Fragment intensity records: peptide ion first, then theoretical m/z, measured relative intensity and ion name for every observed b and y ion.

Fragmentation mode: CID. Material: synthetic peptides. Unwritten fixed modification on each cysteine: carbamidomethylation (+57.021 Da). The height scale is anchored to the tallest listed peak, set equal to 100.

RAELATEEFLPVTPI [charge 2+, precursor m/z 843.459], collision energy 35
330.202 <8%> (y3)
470.272 <2%> (b4)
526.324 <42%> (y5)
541.309 <1%> (b5)
580.801 <3%> (b10^2)
629.327 <2%> (b11^2)
639.408 <5%> (y6)
642.357 <3%> (b6)
678.862 <19%> (b12^2)
729.385 <24%> (b13^2)
771.400 <2%> (b7)
777.912 <2%> (b14^2)
786.476 <2%> (y7)
900.442 <3%> (b8)
915.519 <1%> (y8)
1047.510 <8%> (b9)
1160.595 <100%> (b10)
1356.716 <14%> (b12)
1457.763 <34%> (b13)
1458.773 <17%> (y13)

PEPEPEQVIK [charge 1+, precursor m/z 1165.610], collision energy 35
453.198 <6%> (b4)
487.324 <4%> (y4)
550.251 <2%> (b5)
679.293 <3%> (b6)
713.419 <41%> (y6)
807.352 <7%> (b7)
906.420 <22%> (b8)
939.515 <100%> (y8)
1019.504 <20%> (b9)
1068.557 <2%> (y9)

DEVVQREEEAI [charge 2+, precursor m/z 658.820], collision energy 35
203.139 <3%> (y2)
245.077 <6%> (b2)
332.182 <7%> (y3)
344.145 <8%> (b3)
364.190 <2%> (b6^2)
373.688 <1%> (y6^2)
428.712 <2%> (b7^2)
443.214 <10%> (b4)
461.224 <8%> (y4)
487.251 <7%> (y8^2)
493.233 <4%> (b8^2)
536.785 <6%> (y9^2)
557.754 <20%> (b9^2)
571.272 <7%> (b5)
590.267 <3%> (y5)
593.273 <100%> (b10^2)
601.307 <5%> (y10^2)
727.373 <4%> (b6)
746.368 <7%> (y6)
856.416 <6%> (b7)
874.427 <8%> (y7)
973.495 <7%> (y8)
985.458 <9%> (b8)
1072.563 <3%> (y9)
1114.501 <14%> (b9)
1185.538 <6%> (b10)

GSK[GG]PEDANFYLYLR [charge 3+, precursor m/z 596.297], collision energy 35
175.119 <2%> (y1)
242.629 <4%> (b4^2)
282.679 <7%> (y4^2)
288.203 <10%> (y2)
364.664 <14%> (b6^2)
387.199 <42%> (b3)
400.183 <4%> (b7^2)
437.745 <13%> (y6^2)
451.266 <75%> (y3)
457.204 <12%> (b8^2)
494.766 <10%> (y7^2)
530.738 <73%> (b9^2)
564.350 <95%> (y4)
587.798 <5%> (y9^2)
612.270 <17%> (b10^2)
613.294 <5%> (b5)
652.320 <2%> (y10^2)
668.812 <24%> (b11^2)
700.846 <72%> (y11^2)
727.414 <100%> (y5)
728.321 <37%> (b6)
750.344 <5%> (b12^2)
799.358 <12%> (b7)
806.886 <3%> (b13^2)
821.915 <13%> (y12^2)
874.482 <19%> (y6)
913.401 <12%> (b8)
988.525 <4%> (y7)
1060.469 <7%> (b9)
1223.533 <2%> (b10)

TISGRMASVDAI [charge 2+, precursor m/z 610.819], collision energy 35
203.139 <5%> (y2)
215.139 <9%> (b2)
302.171 <4%> (b3)
318.166 <16%> (y3)
402.705 <2%> (b8^2)
417.234 <6%> (y4)
452.239 <5%> (b9^2)
504.266 <32%> (y5)
509.753 <28%> (b10^2)
515.294 <4%> (b5)
545.271 <100%> (b11^2)
560.295 <1%> (y11^2)
575.304 <7%> (y6)
646.334 <4%> (b6)
706.344 <2%> (y7)
717.371 <35%> (b7)
804.403 <19%> (b8)
903.472 <58%> (b9)
919.467 <3%> (y9)
1006.499 <39%> (y10)
1018.499 <16%> (b10)
1089.536 <9%> (b11)

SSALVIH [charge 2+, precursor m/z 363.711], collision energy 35
156.077 <12%> (y1)
175.071 <47%> (b2)
246.108 <12%> (b3)
269.161 <12%> (y2)
276.679 <10%> (y5^2)
320.195 <5%> (y6^2)
359.193 <2%> (b4)
368.229 <6%> (y3)
458.261 <12%> (b5)
481.313 <40%> (y4)
552.350 <100%> (y5)
571.345 <4%> (b6)
639.382 <4%> (y6)

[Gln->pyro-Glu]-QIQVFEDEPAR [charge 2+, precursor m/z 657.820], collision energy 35
225.123 <2%> (b2)
343.209 <37%> (y3)
353.182 <54%> (b3)
452.250 <61%> (b4)
472.251 <15%> (y4)
545.762 <9%> (y9^2)
587.278 <35%> (y5)
599.319 <41%> (b5)
716.321 <55%> (y6)
728.361 <23%> (b6)
843.388 <8%> (b7)
863.389 <100%> (y7)
962.458 <12%> (y8)
972.431 <26%> (b8)
1140.521 <2%> (b10)

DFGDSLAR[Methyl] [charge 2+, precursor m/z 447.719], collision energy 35
189.135 <3%> (y1)
260.172 <7%> (y2)
263.103 <32%> (b2)
320.124 <5%> (b3)
373.256 <7%> (y3)
390.206 <7%> (y7^2)
435.151 <11%> (b4)
460.288 <16%> (y4)
522.183 <3%> (b5)
575.315 <10%> (y5)
632.336 <100%> (y6)
635.267 <4%> (b6)
706.304 <2%> (b7)

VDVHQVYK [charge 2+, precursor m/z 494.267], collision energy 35
147.113 <3%> (y1)
215.103 <5%> (b2)
310.176 <8%> (y2)
314.171 <2%> (b3)
337.685 <11%> (y5^2)
387.219 <100%> (y6^2)
409.245 <5%> (y3)
444.732 <26%> (y7^2)
451.230 <7%> (b4)
537.303 <16%> (y4)
579.289 <4%> (b5)
674.362 <23%> (y5)
678.357 <9%> (b6)
773.430 <12%> (y6)
841.420 <12%> (b7)
888.457 <5%> (y7)

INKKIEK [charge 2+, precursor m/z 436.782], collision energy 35
147.113 <26%> (y1)
228.134 <24%> (b2)
242.666 <5%> (b4^2)
259.171 <2%> (y4^2)
276.155 <26%> (y2)
299.208 <2%> (b5^2)
323.218 <13%> (y5^2)
356.229 <16%> (b3)
363.729 <2%> (b6^2)
380.240 <98%> (y6^2)
389.239 <20%> (y3)
484.324 <13%> (b4)
517.334 <49%> (y4)
597.408 <26%> (b5)
645.429 <100%> (y5)
726.451 <56%> (b6)
759.472 <6%> (y6)

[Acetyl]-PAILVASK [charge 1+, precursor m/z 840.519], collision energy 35
305.182 <5%> (y3)
324.192 <65%> (b3)
404.250 <11%> (y4)
437.276 <100%> (b4)
517.334 <11%> (y5)
536.344 <67%> (b5)
607.381 <21%> (b6)
630.419 <7%> (y6)
694.413 <2%> (b7)